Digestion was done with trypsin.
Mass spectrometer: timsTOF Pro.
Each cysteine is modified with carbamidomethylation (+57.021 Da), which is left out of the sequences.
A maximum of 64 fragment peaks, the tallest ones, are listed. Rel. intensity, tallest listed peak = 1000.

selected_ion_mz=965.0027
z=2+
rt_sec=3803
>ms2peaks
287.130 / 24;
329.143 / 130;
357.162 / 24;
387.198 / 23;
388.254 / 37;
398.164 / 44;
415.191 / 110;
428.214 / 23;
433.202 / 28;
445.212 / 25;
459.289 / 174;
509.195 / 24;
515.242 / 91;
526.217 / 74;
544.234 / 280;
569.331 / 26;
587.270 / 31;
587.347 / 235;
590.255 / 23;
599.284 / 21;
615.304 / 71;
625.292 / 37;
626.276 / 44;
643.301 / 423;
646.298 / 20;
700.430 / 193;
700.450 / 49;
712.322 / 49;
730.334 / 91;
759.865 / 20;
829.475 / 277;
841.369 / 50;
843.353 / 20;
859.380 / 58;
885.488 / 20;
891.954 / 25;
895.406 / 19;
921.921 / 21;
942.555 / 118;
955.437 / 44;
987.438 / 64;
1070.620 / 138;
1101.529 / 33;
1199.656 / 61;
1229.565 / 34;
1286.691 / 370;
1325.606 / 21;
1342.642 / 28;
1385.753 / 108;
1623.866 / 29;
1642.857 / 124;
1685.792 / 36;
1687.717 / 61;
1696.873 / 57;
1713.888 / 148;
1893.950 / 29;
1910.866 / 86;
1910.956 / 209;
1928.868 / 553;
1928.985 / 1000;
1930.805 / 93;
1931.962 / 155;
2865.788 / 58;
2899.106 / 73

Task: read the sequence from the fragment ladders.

Charge 2+ and m/z 965.0027 put the neutral mass of the precursor at 1927.991 Da.

y series from the C-terminal end, starting value H2O + H+ (19.018):
y? 388.254: +369.236 = an unread stretch
y? 459.289: +71.035 = A
y? 587.347: +128.058 = Q
y? 700.430: +113.083 = L/I
y? 829.475: +129.045 = E
y? 942.555: +113.080 = L/I
y? 1070.620: +128.065 = Q
y? 1199.656: +129.036 = E
y? 1286.691: +87.035 = S
y? 1385.753: +99.062 = V
y? 1642.857: +257.104 = tentatively A + W, or E + Q, order unknown
y? 1713.888: +71.031 = A
Step from the last y ion to MH+: 215.11 = tentatively K + S, or N + T, or Q + S, order unknown

b series, read from the N-terminus, beginning at a proton (1.007):
b? 287.130: +286.123 = an unread stretch
b? 415.191: +128.061 = Q
b? 544.234: +129.043 = E
b? 643.301: +99.067 = V
b? 730.334: +87.033 = S
b? 859.380: +129.046 = E
b? 987.438: +128.058 = Q
b? 1229.565: +242.127 = tentatively E + L/I, or K + N, order unknown
b? 1342.642: +113.077 = L/I

So far the sequence reads {215.11}AQEVSEQLELQA{369.236}, with masses in place of the unread parts. L is written for L/I.

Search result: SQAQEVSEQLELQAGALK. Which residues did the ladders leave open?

215.11: SQ, 215.091 by calculation
369.236: GALK, 369.238 by calculation
Peptide mass: 1927.985 Da (calculated).

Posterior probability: 0.99
Identified fragments: 1928.99 -> parent | 643.30 -> b6 | 1286.69 -> y12 | 544.23 -> b5 | 829.48 -> y8 | 587.35 -> y6 | 700.43 -> y7 | 459.29 -> y5 | 1713.89 -> y16 | 1070.62 -> y10 | 329.14 -> internal AQE | 1642.86 -> y15 | 942.56 -> y9 | 415.19 -> b4 | 1385.75 -> y13 | 730.33 -> b7 | 526.22 -> b5-18 | 615.30 -> a6 | 987.44 -> b9 | 1199.66 -> y11 | 859.38 -> b8 | 1696.87 -> y16-17 | 841.37 -> b8-18 | 712.32 -> b7-18 | 626.28 -> b6-17 | 398.16 -> b4-17 | 388.25 -> y4 | 625.29 -> b6-18 | 1229.57 -> b11 | 1342.64 -> b12 | 287.13 -> b3 | 428.21 -> internal AQEV | 387.20 -> a4 | 1325.61 -> b12-17